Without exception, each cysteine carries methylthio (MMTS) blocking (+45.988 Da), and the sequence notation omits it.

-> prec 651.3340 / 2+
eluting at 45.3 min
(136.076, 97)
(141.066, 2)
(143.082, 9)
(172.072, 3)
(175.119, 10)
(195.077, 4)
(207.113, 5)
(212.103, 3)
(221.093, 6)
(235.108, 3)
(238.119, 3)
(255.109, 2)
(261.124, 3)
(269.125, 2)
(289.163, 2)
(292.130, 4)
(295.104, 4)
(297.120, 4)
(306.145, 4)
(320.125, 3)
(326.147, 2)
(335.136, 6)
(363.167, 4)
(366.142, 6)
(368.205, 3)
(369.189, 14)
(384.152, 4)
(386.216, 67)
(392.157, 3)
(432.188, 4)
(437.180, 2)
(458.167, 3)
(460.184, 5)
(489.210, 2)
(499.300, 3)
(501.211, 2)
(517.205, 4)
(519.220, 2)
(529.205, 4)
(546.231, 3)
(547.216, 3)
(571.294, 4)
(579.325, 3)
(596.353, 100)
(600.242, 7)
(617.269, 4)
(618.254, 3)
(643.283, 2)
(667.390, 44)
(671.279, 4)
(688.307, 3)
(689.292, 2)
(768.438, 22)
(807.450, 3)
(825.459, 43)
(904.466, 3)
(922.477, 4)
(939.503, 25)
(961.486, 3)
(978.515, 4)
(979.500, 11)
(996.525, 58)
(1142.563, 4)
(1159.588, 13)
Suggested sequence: AAYGNGTAPIPNR [99%]
Chemical formula: C56H88N18O18; Theoretical neutral mass: 1300.6524 Da; Precursor mass error: +0.8 ppm; Matched intensity: 88%; Cleavages seen: 11 of 12; Precursor neutral mass: 1300.653 Da
Peak annotations:
- 136.076: immonium Y
- 143.082: b2
- 172.072: internal-GN
- 175.119: y1
- 207.113: internal-AY-CO
- 212.103: internal-PN
- 221.093: internal-YG
- 235.108: internal-AY
- 289.163: y2
- 292.130: internal-AYG
- 306.145: b3
- 335.136: internal-YGN
- 363.167: b4
- 368.205: y3-H2O
- 369.189: y3-NH3
- 386.216: y3
- 392.157: internal-YGNG
- 460.184: b5-NH3
- 499.300: y4
- 517.205: b6-NH3
- 571.294: y11-H2O++
- 579.325: y5-NH3
- 596.353: y5
- 617.269: b7-H2O
- 618.254: b7-NH3
- 667.390: y6
- 688.307: b8-H2O
- 689.292: b8-NH3
- 768.438: y7
- 807.450: y8-H2O
- 825.459: y8
- 922.477: y9-NH3
- 939.503: y9
- 978.515: y10-H2O
- 979.500: y10-NH3
- 996.525: y10
- 1142.563: y11-NH3
- 1159.588: y11

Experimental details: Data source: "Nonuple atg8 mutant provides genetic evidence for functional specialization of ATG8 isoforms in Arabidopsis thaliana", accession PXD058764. Species: Arabidopsis thaliana. The sample: strain: Col-0; material: seedlings, 7-day-old; extract: streptavidin pull-down of biotinylated proteins, on-bead trypsin digest. Proteins were subjected to digestion with trypsin. The mass spectrometer used was Orbitrap Exploris 480, with HCD as the fragmentation method.